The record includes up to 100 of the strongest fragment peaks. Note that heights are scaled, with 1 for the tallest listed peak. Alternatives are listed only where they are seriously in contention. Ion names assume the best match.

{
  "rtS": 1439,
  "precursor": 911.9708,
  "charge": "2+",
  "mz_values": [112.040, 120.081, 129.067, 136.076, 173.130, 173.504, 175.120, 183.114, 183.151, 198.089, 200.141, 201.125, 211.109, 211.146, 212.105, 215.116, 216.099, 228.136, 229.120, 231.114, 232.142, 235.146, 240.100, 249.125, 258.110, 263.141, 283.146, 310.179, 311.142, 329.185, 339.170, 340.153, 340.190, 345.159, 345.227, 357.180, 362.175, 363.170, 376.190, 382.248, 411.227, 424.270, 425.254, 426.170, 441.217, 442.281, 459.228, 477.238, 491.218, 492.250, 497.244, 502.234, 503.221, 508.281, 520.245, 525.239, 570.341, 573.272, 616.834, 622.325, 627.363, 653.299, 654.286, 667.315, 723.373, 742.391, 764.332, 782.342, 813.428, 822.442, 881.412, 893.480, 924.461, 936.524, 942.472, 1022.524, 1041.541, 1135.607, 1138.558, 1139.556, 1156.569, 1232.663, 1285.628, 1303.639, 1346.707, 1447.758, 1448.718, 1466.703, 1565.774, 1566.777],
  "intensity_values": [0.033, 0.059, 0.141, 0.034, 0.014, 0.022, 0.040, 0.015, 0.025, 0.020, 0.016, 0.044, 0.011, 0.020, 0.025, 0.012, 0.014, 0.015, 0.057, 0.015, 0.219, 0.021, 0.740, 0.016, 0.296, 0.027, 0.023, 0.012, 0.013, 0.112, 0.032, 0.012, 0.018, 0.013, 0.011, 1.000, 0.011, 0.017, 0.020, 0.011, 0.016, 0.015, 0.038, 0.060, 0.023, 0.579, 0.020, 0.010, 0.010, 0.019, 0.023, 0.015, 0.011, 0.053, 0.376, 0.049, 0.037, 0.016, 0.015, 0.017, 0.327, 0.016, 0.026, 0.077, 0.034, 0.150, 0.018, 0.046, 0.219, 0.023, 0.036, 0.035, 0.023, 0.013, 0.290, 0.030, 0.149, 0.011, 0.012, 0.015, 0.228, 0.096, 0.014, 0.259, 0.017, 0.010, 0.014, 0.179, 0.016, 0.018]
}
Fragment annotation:
- immonium F, 120.081
- immonium Y, 136.076
- a2, 201.125
- b2-H2O, 211.109
- b2, 229.120
- y2, 310.179
- b3, 376.190
- y3, 411.227
- b4-H2O, 459.228
- b4, 477.238
- y4, 508.281
- b5-H2O, 573.272
- y11++, 616.834
- y5, 622.325
- y6, 723.373
- y7, 822.442
- y8, 893.480
- y9, 1022.524
- y10, 1135.607
- y11, 1232.663
- y12, 1346.707
- y13, 1447.758
Top hit: EVFTNPLEAVTNPTYK, fairly confident
Monoisotopic mass: 1821.9149 Da
Mass error: +6.7 ppm
Cleavages seen: 13 of 15
Source protein: 3-keto-steroid reductase ERG27 (ERG27, Q12452)
Protein positions: 119-134
Species: Saccharomyces cerevisiae
Stretches of unproven order: E1-V2, Y15-K16

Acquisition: Organism of origin: Saccharomyces cerevisiae. Digestion protease: trypsin. Acquired with HCD fragmentation.